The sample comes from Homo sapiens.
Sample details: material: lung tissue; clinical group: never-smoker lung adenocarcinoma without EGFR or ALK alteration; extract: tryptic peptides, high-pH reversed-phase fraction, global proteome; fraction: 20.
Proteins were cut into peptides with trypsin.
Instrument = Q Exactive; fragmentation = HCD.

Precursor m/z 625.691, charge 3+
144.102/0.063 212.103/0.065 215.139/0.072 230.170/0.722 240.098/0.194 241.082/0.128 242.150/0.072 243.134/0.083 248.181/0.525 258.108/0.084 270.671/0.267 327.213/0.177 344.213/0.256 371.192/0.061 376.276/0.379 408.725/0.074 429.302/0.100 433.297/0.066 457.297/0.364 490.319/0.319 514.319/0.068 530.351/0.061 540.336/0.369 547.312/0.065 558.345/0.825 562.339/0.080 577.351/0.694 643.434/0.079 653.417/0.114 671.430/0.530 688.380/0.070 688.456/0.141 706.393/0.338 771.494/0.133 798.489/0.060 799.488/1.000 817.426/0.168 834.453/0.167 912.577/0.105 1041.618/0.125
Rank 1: [+229.1629]-NLTLQLEQESNK[+229.1629]
Confidence in the match: confident
Mods: a TMT 6/10/11-plex tag on the N-terminus and a TMT 6/10/11-plex tag on K12
Backbone bonds with an ion: 11 of 11
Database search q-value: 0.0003
Species: Homo sapiens
Precursor neutral mass: 1874.051 Da
Matched peaks:
144.102/0.063 [n/a] 212.103/0.065 [n/a] 215.139/0.072 [int LT] 230.170/0.722 [cleaved tag] 240.098/0.194 [int EQ-H2O] 241.082/0.128 [n/a] 242.150/0.072 [int LQ] 243.134/0.083 [int LE] 248.181/0.525 [n/a] 258.108/0.084 [int EQ] 270.671/0.267 [n/a] 327.213/0.177 [n/a] 344.213/0.256 [b(1)] 371.192/0.061 [int QLE] 376.276/0.379 [y(1)] 408.725/0.074 [y(5)-H2O^2+] 429.302/0.100 [a(2)] 433.297/0.066 [n/a] 457.297/0.364 [b(2)] 490.319/0.319 [y(2)] 514.319/0.068 [n/a] 530.351/0.061 [a(3)] 540.336/0.369 [b(3)-H2O] 547.312/0.065 [n/a] 558.345/0.825 [b(3)] 562.339/0.080 [n/a] 577.351/0.694 [y(3)] 643.434/0.079 [a(4)] 653.417/0.114 [b(4)-H2O] 671.430/0.530 [b(4)] 688.380/0.070 [y(4)-H2O] 688.456/0.141 [n/a] 706.393/0.338 [y(4)] 771.494/0.133 [a(5)] 798.489/0.060 [n/a] 799.488/1.000 [b(5)] 817.426/0.168 [y(5)-NH3] 834.453/0.167 [y(5)] 912.577/0.105 [b(6)] 1041.618/0.125 [b(7)]